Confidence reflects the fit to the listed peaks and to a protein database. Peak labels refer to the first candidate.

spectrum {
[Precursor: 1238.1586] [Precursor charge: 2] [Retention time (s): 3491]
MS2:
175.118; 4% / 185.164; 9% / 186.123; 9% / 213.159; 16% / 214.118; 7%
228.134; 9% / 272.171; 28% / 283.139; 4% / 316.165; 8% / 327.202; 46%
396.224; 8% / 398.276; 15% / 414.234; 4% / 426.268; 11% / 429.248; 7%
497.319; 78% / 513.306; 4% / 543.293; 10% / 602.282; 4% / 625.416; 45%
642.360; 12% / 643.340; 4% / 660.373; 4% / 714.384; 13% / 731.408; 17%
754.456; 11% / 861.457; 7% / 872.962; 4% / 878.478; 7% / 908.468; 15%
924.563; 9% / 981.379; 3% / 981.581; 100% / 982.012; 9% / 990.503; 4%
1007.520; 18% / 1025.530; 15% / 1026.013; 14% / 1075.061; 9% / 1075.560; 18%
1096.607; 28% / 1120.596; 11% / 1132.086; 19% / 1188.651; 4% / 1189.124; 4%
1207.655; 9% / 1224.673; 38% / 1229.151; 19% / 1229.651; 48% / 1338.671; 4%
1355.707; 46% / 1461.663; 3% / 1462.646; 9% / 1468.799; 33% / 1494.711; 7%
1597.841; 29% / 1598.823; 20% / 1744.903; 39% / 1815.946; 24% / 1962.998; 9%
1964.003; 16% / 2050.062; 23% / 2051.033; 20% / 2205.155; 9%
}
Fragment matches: y1 (175.118), y2 (272.171), y4 (497.319), y5 (625.416), y6 (754.456), y8 (924.563), y9 (981.581), y10 (1096.607), y11 (1224.673), y12 (1355.707), y13 (1468.799), y14 (1597.841), y15 (1744.903), y15++ (872.962), y16 (1815.946), y16++ (908.468), y17 (1962.998), y17++ (982.012), y18 (2050.062), y18++ (1025.530), y19++ (1075.061), y20++ (1132.086), b2 (213.159), b3 (327.202), b4 (426.268), b5 (513.306), b6 (660.373), b7 (731.408), b8 (878.478), b9 (1007.520), b10 (1120.596), b13 (1494.711), y11-NH3 (1207.655), y12-NH3 (1338.671), b6-H2O (642.360), b6-NH3 (643.340), b7-NH3 (714.384), b8-NH3 (861.457), b9-NH3 (990.503), a2 (185.164), a4 (398.276), parent-H2O++ (1229.151), parent-NH3++ (1229.651), int(NV-CO) (186.123), int(NV) (214.118), int(LN) (228.134), int(LNVS) (414.234), y19++ iso1 (1075.560), y17 iso1 (1964.003)
Match: VLNVSFAFELMQDGGLEKPKPR
Match probability: 0.99
Modified residues: none; Precursor error: +1.4 ppm; Intensity explained: 88%; Cleavages seen: 18 of 21; Protein match: Alpha-parvin (PARVA, Q9NVD7); Protein's organism: Homo sapiens; Residues whose order the peaks leave open: V1-L2, G15-L16, P19-K20

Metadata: The sample originates from Homo sapiens. The peptides result from digestion with trypsin. Fragmentation used: HCD.